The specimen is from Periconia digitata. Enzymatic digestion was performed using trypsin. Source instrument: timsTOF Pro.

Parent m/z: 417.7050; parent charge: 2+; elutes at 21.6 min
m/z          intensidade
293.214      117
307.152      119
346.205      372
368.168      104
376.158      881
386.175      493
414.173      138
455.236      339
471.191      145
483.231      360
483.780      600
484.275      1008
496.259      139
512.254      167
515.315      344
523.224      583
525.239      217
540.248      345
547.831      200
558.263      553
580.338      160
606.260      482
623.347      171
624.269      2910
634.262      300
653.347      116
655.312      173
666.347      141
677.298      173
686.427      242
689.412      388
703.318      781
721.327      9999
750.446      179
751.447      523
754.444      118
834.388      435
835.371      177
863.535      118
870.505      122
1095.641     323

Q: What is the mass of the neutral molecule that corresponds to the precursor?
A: In daltons, 833.395, from (m/z − 1.00728) × 2.

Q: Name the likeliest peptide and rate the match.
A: IPTFHGY - confident, 99%

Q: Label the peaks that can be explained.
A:
721.327  y6
624.269  y5
376.158  y3
703.318  y6-18
523.224  y4
606.260  y5-18
483.231  int(PTFH)
540.248  int(PTFHG)
653.347  b6

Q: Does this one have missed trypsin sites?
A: No.

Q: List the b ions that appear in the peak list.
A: b6.

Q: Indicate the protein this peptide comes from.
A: Uncharacterized protein (PDIGIT_LOCUS10986, A0A9W4ULG9), residues 197 to 203; the same sequence is also encoded elsewhere (other genes: 1).